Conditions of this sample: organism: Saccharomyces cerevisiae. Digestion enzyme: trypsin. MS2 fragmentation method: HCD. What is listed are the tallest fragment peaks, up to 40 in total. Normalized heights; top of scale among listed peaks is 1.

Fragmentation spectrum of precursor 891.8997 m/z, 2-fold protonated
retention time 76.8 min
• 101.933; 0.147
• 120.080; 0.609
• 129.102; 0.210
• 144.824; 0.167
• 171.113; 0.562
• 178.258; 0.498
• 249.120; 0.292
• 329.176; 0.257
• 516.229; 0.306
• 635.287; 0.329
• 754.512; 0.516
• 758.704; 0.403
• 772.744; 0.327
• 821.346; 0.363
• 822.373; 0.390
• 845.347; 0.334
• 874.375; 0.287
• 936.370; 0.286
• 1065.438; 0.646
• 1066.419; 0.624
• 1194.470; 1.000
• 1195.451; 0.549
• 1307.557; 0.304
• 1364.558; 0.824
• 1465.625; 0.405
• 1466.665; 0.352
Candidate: VAFTGLEEDGETEEEK, probability 99%
Mods: none
Calculated monoisotopic mass: 1781.7843 Da
Intensity explained: 53%
Bonds covered: 9 of 15
Identified fragments:
| m/z | ion |
|---|---|
| 120.080 | imm. F |
| 129.102 | y_1-H2O |
| 171.113 | b_2 |
| 516.229 | y_4-H2O |
| 635.287 | y_5 |
| 821.346 | y_7 |
| 936.370 | y_8 |
| 1065.438 | y_9 |
| 1194.470 | y_10 |
| 1307.557 | y_11 |
| 1364.558 | y_12 |
| 1465.625 | y_13 |